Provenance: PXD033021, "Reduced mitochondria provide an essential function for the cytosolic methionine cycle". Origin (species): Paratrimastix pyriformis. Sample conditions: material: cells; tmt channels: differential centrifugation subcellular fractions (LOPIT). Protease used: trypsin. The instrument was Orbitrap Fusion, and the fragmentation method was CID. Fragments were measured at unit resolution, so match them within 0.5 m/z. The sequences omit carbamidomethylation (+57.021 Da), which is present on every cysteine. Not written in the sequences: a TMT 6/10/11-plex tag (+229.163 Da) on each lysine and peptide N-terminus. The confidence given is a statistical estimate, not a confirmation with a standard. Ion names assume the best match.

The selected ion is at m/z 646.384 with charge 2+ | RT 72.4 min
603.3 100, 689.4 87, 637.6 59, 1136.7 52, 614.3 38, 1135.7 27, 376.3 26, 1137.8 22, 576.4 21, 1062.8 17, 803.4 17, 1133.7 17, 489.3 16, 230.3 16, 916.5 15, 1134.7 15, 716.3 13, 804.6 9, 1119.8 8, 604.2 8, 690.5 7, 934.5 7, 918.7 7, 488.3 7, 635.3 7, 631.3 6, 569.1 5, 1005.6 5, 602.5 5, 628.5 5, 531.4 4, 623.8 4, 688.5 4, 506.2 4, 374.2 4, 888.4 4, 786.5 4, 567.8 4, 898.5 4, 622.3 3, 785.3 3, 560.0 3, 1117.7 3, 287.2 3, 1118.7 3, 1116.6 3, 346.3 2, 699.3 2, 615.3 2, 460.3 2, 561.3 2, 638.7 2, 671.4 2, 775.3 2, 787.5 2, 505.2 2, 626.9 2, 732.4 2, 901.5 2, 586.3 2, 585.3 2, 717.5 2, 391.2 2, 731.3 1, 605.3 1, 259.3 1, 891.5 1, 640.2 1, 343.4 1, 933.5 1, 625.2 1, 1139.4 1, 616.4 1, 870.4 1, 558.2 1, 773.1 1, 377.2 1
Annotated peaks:
mz,ion
376.3,y1 +K
489.3,y2 +L
576.4,y3 +S
689.4,y4 +L
918.7,y6 +ND
1005.6,y7 +S
287.2,b1 +G
374.2,b2 +S
488.3,b3 +N
603.3,b4 +D
716.3,b5 +L
803.4,b6 +S
916.5,b7 +L
671.4,y4-H2O
699.3,b5-NH3
785.3,b6-H2O
898.5,b7-H2O
346.3,a2
460.3,a3
637.6,precursor-H2O^2
377.2,y1 isotope
604.2,b4 isotope
690.5,y4 isotope
717.5,b5 isotope
Ranked matches:
* GSNDLSLK: 0.99
Molecular formula: C50[13C]8H100N12[15N]2O18 | Intensity explained: 55% | Cleavages seen: 7 of 7 | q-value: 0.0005 | Protein match: Arp2/3 complex 34 kDa subunit (PAPYR_7674, A0ABQ8UEU1) | Position in protein: 49-56 | Neutral mass: 1290.753 Da | Residues whose order the peaks leave open: none